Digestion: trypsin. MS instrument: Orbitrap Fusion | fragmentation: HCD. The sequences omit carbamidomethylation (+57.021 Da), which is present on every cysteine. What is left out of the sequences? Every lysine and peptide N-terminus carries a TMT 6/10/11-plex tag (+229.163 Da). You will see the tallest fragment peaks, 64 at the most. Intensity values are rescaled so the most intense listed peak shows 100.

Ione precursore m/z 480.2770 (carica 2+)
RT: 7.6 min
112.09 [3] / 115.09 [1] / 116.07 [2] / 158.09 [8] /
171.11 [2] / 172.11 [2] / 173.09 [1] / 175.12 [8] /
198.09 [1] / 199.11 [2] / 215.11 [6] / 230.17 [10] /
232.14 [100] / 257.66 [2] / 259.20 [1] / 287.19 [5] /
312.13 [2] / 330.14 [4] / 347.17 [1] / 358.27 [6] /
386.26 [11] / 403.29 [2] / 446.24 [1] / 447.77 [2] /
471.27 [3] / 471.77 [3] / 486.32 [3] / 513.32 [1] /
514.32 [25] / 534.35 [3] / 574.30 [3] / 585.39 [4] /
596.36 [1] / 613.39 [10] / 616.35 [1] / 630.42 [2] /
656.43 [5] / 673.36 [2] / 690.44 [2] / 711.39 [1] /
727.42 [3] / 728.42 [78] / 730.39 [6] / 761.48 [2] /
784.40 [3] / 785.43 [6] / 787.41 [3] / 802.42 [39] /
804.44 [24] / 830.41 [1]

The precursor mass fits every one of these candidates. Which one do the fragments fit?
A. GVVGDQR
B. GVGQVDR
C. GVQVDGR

Answer C: GVQVDGR. Matches among the b and y ions: 6 for A, 6 for B and 11 for C.

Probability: 99%
Peak labels:
175.12	y(1)
232.14	y(2)
347.17	y(3)
446.24	y(4)
574.30	y(5)
673.36	y(6)
287.19	b(1)
386.26	b(2)
514.32	b(3)
613.39	b(4)
728.42	b(5)
158.09	y(1)-NH3
215.11	y(2)-NH3
330.14	y(3)-NH3
596.36	b(4)-NH3
711.39	b(5)-NH3
259.20	a(1)
358.27	a(2)
486.32	a(3)
585.39	a(4)
471.27	precursor-H2O++
112.09	imm(R-NH3)
230.17	tag ion
471.77	precursor-H2O++ M+1